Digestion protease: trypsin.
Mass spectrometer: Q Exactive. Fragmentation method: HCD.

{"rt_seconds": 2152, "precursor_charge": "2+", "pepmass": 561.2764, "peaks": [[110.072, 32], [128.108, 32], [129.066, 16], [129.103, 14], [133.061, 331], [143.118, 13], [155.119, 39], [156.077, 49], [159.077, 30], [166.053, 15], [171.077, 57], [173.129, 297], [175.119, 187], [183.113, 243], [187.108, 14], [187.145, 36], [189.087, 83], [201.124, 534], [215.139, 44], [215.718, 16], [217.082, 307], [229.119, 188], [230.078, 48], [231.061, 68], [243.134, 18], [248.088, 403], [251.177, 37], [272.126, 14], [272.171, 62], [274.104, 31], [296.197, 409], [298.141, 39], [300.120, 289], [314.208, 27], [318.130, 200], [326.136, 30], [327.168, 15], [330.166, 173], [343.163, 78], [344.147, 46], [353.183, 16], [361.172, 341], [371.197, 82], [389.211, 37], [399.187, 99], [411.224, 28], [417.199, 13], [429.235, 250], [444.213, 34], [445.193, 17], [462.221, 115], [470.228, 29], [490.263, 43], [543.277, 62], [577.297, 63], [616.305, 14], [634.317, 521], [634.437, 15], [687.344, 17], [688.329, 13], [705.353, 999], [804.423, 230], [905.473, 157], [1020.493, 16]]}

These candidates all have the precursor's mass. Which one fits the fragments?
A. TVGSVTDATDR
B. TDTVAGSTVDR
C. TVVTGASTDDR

Option B: TDTVAGSTVDR. Match counts for b and y ions: 3 for A, 13 for B and 3 for C.

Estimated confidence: firm, 99%
Peaks accounted for: 129.07 = int(AG) | 173.13 = int(TV-CO) | 175.12 = y1 | 183.11 = int(TV-H2O) | 189.09 = a2 | 201.12 = int(TV) | 217.08 = b2 | 300.12 = b3-H2O | 318.13 = b3 | 353.18 = y7++ | 389.21 = y3 | 399.19 = b4-H2O | 417.20 = b4 | 470.23 = b5-H2O | 490.26 = y4 | 577.30 = y5 | 616.31 = y6-H2O | 634.32 = y6 | 687.34 = y7-H2O | 688.33 = y7-NH3 | 705.35 = y7 | 804.42 = y8 | 905.47 = y9 | 1020.49 = y10